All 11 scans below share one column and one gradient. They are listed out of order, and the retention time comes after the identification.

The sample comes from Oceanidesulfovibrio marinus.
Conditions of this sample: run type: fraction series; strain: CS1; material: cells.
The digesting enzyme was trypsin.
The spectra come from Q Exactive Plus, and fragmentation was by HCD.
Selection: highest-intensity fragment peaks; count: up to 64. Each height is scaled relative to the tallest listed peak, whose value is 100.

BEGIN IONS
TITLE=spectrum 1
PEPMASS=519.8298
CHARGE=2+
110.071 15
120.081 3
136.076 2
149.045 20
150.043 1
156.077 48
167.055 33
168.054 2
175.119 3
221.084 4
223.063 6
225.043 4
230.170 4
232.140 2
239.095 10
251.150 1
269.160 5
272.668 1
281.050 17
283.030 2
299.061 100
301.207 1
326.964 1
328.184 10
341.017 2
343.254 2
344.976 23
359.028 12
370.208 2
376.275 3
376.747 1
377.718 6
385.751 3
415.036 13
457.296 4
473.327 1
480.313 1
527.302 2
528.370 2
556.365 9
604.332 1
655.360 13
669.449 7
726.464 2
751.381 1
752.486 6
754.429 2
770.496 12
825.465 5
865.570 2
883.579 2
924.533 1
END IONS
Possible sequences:
#1 [+229.1629]-LNVITIH	0.99
Matched peaks:
y1	156.077
y2	269.160
y3	370.208
b1	343.254
b2	457.296
b3	556.365
b4	669.449
b5	770.496
b6	883.579
y2-H2O	251.150
b5-H2O	752.486
b6-H2O	865.570
a3	528.370
imm H	110.071
cleaved tag	230.170
RT (min): 38.4

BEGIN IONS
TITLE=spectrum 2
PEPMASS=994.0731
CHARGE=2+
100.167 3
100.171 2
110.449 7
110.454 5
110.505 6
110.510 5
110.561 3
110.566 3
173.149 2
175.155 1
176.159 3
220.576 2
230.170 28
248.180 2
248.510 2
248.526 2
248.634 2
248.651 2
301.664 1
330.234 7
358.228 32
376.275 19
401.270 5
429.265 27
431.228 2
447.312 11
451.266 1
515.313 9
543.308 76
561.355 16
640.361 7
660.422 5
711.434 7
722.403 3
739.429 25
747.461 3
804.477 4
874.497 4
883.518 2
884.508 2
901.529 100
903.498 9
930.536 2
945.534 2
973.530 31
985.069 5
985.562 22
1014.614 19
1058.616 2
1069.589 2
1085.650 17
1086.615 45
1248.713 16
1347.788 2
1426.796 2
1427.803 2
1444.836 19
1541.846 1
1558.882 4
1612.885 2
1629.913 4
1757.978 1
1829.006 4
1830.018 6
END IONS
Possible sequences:
#1 [+229.1629]-QANPVYALPGSVNAK[+229.1629]	0.99
Matched peaks:
y1	376.275
y2	447.312
y3	561.355
y4	660.422
y5	747.461
y6	804.477
y7	901.529
y7++	451.266
y8	1014.614
y9	1085.650
y10	1248.713
y11	1347.788
y12	1444.836
y13	1558.882
y14	1629.913
b1	358.228
b2	429.265
b3	543.308
b4	640.361
b5	739.429
b7	973.530
b8	1086.615
b12	1426.796
y7-H2O	883.518
y7-NH3	884.508
y12-NH3	1427.803
y13-NH3	1541.846
y14-NH3	1612.885
b5-NH3	722.403
b8-NH3	1069.589
a1	330.234
a2	401.270
a3	515.313
a5	711.434
a7	945.534
a8	1058.616
parent-H2O++	985.069
parent-NH3++	985.562
internal PVYA	431.228
cleaved tag	230.170
RT (min): 37.0

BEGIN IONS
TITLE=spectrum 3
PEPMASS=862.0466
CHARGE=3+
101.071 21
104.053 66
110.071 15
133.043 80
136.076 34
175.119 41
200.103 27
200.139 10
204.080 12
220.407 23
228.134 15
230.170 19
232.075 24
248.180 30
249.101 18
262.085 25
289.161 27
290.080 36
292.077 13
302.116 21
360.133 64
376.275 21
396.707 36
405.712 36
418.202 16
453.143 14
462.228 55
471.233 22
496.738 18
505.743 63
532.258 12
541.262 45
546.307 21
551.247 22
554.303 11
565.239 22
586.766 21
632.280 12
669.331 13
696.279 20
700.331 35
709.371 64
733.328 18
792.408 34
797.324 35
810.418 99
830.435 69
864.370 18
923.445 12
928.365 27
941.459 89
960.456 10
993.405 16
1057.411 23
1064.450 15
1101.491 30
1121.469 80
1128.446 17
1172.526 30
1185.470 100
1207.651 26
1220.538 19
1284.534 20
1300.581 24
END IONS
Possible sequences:
#1 [+229.1629]-AGSTYTMC[+57.0215]AQVGAEMTMM[+15.9949]ENR	0.95
Matched peaks:
y1	175.119
y2	289.161
y3	418.202
y4	565.239
y5	696.279
y6	797.324
y7	928.365
y8	1057.411
y9	1128.446
y10	1185.470
y11	1284.534
b4	546.307
b5	709.371
b6	810.418
b7	941.459
b8	1101.491
b9	1172.526
b10	1300.581
y5-CH4SO	632.280
y6-CH4SO	733.328
y7-CH4SO	864.370
y8-CH4SO	993.405
y9-CH4SO	1064.450
y10-CH4SO	1121.469
y11-CH4SO	1220.538
b6-H2O	792.408
b7-H2O	923.445
internal AQ	200.103
internal QV-CO	200.139
internal C[+57.0215]A-CO	204.080
internal QV	228.134
internal C[+57.0215]A	232.075
internal MC[+57.0215]	292.077
internal C[+57.0215]AQ	360.133
imm Q	101.071
imm M	104.053
imm C(cam)	133.043
imm Y	136.076
cleaved tag	230.170
RT (min): 34.5

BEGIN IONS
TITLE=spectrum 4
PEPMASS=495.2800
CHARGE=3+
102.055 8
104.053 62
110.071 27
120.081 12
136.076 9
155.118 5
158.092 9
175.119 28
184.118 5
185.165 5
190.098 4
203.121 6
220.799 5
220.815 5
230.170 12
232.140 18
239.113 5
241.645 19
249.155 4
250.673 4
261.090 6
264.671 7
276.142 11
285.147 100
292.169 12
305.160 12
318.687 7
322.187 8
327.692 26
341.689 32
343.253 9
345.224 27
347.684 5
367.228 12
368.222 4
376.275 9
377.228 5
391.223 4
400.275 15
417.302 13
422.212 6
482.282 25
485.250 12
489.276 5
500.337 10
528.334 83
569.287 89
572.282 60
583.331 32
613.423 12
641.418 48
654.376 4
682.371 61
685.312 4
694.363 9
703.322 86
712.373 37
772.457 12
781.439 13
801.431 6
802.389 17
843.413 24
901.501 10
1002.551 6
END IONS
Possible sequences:
#1 [+229.1629]-IGQIMETHLGR	0.99
Matched peaks:
y1	175.119
y2	232.140
y3	345.224
y4	482.282
y4++	241.645
y5	583.331
y5++	292.169
y6	712.373
y7	843.413
y7++	422.212
b1	343.253
b2	400.275
b3	528.334
b4	641.418
b5	772.457
b6	901.501
b7	1002.551
y1-NH3	158.092
y6-H2O	694.363
y6-H2O++	347.684
a3	500.337
a4	613.423
parent-H2O+++	489.276
internal TH	239.113
internal ME	261.090
imm E	102.055
imm M	104.053
imm H	110.071
cleaved tag	230.170
RT (min): 34.2

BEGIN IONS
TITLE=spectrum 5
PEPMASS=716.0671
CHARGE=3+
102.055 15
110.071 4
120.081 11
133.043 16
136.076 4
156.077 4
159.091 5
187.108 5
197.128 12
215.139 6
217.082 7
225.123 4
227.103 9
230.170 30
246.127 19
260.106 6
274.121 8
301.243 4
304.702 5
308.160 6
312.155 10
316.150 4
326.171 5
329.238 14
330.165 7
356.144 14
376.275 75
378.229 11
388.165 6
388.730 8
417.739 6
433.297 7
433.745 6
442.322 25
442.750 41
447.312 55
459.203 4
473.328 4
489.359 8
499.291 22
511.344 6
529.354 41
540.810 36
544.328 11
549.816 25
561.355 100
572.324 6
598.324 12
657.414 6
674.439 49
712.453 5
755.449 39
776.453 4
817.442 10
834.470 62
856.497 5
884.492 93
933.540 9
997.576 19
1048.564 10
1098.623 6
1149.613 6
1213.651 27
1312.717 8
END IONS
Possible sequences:
#1 [+229.1629]-VISPEELTDVC[+57.0215]LNAK[+229.1629]	0.99
Matched peaks:
y1	376.275
y2	447.312
y3	561.355
y4	674.439
y5	834.470
y5++	417.739
y6	933.540
y7	1048.564
y8	1149.613
b1	329.238
b2	442.322
b3	529.354
b5	755.449
b6	884.492
b7	997.576
b8	1098.623
b9	1213.651
b10	1312.717
y3-NH3	544.328
y4-NH3	657.414
y5-NH3	817.442
b3-H2O	511.344
a1	301.243
a6	856.497
internal LT-H2O	197.128
internal LT	215.139
internal TD	217.082
internal PE	227.103
internal C[+57.0215]L-CO	246.127
internal VC[+57.0215]	260.106
internal C[+57.0215]L	274.121
internal LTD-H2O	312.155
internal TDV	316.150
internal LTD	330.165
internal PEE	356.144
internal C[+57.0215]LN	388.165
internal C[+57.0215]LNA	459.203
imm E	102.055
imm C(cam)	133.043
cleaved tag	230.170
RT (min): 48.7

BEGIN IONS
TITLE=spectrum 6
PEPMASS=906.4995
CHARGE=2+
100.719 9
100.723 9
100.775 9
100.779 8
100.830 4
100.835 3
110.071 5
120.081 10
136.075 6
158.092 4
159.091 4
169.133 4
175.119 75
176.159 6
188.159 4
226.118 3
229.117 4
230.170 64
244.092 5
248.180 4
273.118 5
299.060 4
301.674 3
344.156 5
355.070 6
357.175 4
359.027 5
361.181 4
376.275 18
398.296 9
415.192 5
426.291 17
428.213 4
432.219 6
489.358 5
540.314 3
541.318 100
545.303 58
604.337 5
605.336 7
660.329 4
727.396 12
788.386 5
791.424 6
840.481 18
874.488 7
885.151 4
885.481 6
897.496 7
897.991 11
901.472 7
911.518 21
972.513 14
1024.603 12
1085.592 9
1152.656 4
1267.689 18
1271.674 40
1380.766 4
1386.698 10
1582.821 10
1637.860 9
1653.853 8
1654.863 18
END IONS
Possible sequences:
#1 [+229.1629]-PVDWLAIQDIAADR	0.99
Matched peaks:
y1	175.119
y3	361.181
y4	432.219
y5	545.303
y6	660.329
y7	788.386
y8	901.472
y9	972.513
y10	1085.592
y11	1271.674
y12	1386.698
b2	426.291
b3	541.318
b4	727.396
b5	840.481
b6	911.518
b7	1024.603
b8	1152.656
b9	1267.689
b10	1380.766
b13	1637.860
y1-NH3	158.092
y2-NH3	273.118
y3-NH3	344.156
y4-NH3	415.192
a2	398.296
parent-H2O++	897.496
internal DI	229.117
internal QD	244.092
internal IQD	357.175
internal AIQD	428.213
imm W	159.091
cleaved tag	230.170
parent-H2O++ isotope	897.991
RT (min): 54.7

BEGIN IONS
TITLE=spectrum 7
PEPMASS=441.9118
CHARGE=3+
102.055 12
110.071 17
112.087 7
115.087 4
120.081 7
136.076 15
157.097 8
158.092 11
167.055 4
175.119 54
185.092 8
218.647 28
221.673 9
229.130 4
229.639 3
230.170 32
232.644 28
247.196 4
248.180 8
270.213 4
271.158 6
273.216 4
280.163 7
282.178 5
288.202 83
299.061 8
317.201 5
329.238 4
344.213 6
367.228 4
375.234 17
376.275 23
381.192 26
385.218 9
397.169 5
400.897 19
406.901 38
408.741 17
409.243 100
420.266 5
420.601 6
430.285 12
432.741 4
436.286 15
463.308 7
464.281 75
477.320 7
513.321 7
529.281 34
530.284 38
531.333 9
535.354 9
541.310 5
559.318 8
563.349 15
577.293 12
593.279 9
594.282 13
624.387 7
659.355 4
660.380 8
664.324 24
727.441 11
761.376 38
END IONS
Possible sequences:
#1 [+229.1629]-PHVPSSDSIR	0.99
Matched peaks:
y1	175.119
y2	288.202
y3	375.234
y5	577.293
y6	664.324
y7	761.376
y7++	381.192
b2	464.281
b2++	232.644
b3	563.349
b3++	282.178
y1-NH3	158.092
a2	436.286
a3	535.354
internal PS-CO	157.097
internal PS	185.092
imm H	110.071
imm R-NH3	112.087
cleaved tag	230.170
RT (min): 15.7

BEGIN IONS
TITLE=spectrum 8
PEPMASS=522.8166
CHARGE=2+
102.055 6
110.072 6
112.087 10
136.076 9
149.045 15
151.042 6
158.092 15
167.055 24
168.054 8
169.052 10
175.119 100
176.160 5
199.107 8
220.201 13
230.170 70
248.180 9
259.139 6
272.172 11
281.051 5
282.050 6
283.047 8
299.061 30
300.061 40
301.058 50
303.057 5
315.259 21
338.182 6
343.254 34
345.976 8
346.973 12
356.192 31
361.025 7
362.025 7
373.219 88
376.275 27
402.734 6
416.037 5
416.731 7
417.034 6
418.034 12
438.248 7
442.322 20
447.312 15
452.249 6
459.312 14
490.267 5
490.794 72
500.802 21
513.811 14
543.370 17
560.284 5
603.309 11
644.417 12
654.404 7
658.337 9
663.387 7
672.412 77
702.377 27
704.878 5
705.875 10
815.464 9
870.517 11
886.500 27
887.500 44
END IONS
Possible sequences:
#1 [+229.1629]-IVTEPTR	0.95
Matched peaks:
y1	175.119
y3	373.219
y5	603.309
y6	702.377
b1	343.254
b2	442.322
b3	543.370
b4	672.412
b6	870.517
y1-NH3	158.092
y2-NH3	259.139
y3-NH3	356.192
b4-H2O	654.404
a1	315.259
a4	644.417
parent-H2O++	513.811
imm E	102.055
imm R-NH3	112.087
cleaved tag	230.170
RT (min): 19.0

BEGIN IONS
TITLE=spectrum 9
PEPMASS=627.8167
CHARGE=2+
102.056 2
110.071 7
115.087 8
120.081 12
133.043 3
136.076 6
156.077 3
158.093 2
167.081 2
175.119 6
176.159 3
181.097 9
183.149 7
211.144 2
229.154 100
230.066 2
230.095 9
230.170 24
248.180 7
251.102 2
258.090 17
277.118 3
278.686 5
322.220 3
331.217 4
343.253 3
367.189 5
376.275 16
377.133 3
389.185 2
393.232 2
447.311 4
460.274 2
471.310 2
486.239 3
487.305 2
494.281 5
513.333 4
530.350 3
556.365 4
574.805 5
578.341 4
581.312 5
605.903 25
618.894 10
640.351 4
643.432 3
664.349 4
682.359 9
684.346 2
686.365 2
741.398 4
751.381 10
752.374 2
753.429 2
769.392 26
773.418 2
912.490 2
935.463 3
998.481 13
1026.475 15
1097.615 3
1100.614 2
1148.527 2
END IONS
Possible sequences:
#1 [+229.1629]-TYSTSPC[+57.0215]PI	0.99
Matched peaks:
y2	229.154
y3	389.185
y4	486.239
b1	331.217
b2	494.281
b3	581.312
b4	682.359
b5	769.392
b7	1026.475
y2-H2O	211.144
b4-H2O	664.349
b5-H2O	751.381
a5	741.398
a7	998.481
internal PC[+57.0215]-CO	230.095
internal YS	251.102
internal PC[+57.0215]	258.090
imm C(cam)	133.043
imm Y	136.076
cleaved tag	230.170
RT (min): 29.1

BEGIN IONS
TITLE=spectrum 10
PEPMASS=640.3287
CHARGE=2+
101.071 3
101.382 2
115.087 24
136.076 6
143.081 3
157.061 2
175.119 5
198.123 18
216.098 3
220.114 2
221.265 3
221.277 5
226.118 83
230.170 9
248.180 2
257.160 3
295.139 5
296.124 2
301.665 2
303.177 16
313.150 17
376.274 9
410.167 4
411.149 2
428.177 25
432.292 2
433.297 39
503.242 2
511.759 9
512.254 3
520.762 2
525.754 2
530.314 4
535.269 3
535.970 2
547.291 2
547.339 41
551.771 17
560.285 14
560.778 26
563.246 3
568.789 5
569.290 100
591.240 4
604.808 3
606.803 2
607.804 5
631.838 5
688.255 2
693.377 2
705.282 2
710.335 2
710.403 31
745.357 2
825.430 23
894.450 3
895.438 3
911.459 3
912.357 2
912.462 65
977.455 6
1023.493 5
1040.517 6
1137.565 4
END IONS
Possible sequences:
#1 AAPQSDYNGK[+229.1629]	0.99
Matched peaks:
y1	376.274
y2	433.297
y3	547.339
y4	710.403
y5	825.430
y6	912.462
y7	1040.517
y7++	520.762
y8	1137.565
y8++	569.290
y9++	604.808
b2	143.081
y3-NH3	530.314
y4-NH3	693.377
y6-H2O	894.450
y6-NH3	895.438
y7-NH3	1023.493
y7-H2O++	511.759
y7-NH3++	512.254
y8-H2O++	560.285
y8-NH3++	560.778
a2	115.087
internal PQ-CO	198.123
internal QS	216.098
internal PQ	226.118
internal PQS-H2O	295.139
internal PQS	313.150
internal PQSD	428.177
internal PQSDY	591.240
internal PQSDYN	705.282
imm Q	101.071
imm Y	136.076
cleaved tag	230.170
RT (min): 9.6

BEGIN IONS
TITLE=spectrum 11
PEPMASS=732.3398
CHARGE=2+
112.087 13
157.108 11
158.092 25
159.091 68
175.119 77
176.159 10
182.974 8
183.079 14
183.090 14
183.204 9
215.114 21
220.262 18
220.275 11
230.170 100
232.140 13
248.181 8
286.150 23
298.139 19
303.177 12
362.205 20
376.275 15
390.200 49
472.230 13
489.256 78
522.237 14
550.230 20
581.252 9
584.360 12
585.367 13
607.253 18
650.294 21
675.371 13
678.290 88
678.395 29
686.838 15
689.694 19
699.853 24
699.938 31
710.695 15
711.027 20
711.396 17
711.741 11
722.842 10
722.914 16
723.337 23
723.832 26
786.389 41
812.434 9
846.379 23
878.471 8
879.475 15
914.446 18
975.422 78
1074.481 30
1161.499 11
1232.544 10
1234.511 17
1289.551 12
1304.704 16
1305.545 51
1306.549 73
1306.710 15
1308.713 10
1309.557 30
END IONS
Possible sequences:
#1 [+229.1629]-C[+57.0215]C[+57.0215]GAPAEWAGR	0.99
Matched peaks:
y1	175.119
y2	232.140
y3	303.177
y4	489.256
y7	786.389
y9	914.446
y10	1074.481
b1	390.200
b2	550.230
b3	607.253
b4	678.290
b6	846.379
b7	975.422
b8	1161.499
b9	1232.544
b10	1289.551
y1-H2O	157.108
y1-NH3	158.092
y2-NH3	215.114
y3-NH3	286.150
y4-NH3	472.230
a1	362.205
a2	522.237
a4	650.294
parent-H2O++	723.337
parent-NH3++	723.832
internal PAE	298.139
imm R-NH3	112.087
imm W	159.091
cleaved tag	230.170
RT (min): 20.9